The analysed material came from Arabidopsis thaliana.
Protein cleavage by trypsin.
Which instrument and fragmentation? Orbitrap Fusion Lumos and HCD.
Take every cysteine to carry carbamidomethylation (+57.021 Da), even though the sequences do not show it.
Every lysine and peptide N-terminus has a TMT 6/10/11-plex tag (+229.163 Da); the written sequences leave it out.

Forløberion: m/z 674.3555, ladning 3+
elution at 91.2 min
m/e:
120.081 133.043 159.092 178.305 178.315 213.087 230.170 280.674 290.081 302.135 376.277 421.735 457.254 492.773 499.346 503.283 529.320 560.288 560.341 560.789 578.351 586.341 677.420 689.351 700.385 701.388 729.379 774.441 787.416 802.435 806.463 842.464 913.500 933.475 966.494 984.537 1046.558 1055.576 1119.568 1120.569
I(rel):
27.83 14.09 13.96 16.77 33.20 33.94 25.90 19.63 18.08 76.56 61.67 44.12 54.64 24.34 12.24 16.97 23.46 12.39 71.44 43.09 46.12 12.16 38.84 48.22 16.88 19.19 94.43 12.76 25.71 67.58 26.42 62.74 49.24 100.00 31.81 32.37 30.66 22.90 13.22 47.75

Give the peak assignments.
376.277 (y1 +K); 578.351 (y2 +W(+15.99)); 677.420 (y3 +V); 806.463 (y4 +E); 966.494 (y5 +C); 503.283 (b2 +WS); 729.379 (b4 +PE); 842.464 (b5 +L); 913.500 (b6 +A); 984.537 (b7 +A); 1055.576 (b8 +A); 560.341 (y2-H2O); 701.388 (a4); 133.043 (Imm-C(cam)); 159.092 (Imm-W); 230.170 (tag ion)

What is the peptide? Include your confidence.
WSPELAAACEVW(+15.99)K
Assignment confidence: high

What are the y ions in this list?
y1, y2, y3, y4 and y5.